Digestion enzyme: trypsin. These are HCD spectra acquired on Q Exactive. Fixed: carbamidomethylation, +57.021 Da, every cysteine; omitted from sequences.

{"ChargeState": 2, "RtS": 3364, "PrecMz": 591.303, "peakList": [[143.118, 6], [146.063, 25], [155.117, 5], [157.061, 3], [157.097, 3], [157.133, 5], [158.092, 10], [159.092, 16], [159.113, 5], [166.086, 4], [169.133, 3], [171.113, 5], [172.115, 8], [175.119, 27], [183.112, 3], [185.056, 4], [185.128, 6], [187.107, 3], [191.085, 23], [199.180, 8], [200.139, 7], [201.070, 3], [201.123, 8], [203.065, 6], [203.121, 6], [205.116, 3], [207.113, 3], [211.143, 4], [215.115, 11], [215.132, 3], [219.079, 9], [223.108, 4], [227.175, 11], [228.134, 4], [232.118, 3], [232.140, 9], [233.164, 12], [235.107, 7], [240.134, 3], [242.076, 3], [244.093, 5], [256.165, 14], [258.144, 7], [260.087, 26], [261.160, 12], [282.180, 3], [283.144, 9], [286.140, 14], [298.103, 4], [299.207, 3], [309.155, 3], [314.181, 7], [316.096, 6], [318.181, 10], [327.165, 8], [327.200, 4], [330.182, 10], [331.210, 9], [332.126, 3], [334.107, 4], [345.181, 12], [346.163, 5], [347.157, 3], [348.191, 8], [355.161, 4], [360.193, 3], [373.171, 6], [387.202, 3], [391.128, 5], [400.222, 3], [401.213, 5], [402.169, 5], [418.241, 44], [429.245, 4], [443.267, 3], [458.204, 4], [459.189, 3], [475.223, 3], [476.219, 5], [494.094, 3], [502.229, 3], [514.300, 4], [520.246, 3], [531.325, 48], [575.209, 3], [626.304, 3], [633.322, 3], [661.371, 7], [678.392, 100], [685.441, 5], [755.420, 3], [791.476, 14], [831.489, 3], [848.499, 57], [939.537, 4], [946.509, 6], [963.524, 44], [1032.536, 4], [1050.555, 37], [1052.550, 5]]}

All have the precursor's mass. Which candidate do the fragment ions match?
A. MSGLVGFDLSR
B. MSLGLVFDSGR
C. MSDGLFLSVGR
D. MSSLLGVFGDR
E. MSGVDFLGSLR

Option C.

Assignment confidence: 0.99
Peak labels:
internal-GL-CO 143.12
internal-VG 157.10
y(1)-NH3 158.09
internal-SV-CO 159.11
internal-GL 171.11
y(1) 175.12
internal-LS-H2O 183.11
internal-SD-H2O 185.06
internal-SV 187.11
a(2) 191.09
b(2)-H2O 201.07
internal-LS 201.12
internal-SD 203.07
y(2)-NH3 215.12
b(2) 219.08
y(2) 232.14
internal-LF-CO 233.16
internal-SDG-H2O 242.08
internal-SDG 260.09
internal-LF 261.16
internal-DGL 286.14
y(3)-NH3 314.18
b(3)-H2O 316.10
internal-GLF 318.18
internal-FLS-H2O 330.18
y(3) 331.21
b(3) 334.11
internal-FLS 348.19
internal-SDGL 373.17
b(4) 391.13
y(4)-NH3 401.21
y(4) 418.24
y(5)-NH3 514.30
y(5) 531.33
y(6)-NH3 661.37
y(6) 678.39
y(7) 791.48
y(8) 848.50
y(9) 963.52
y(10) 1050.56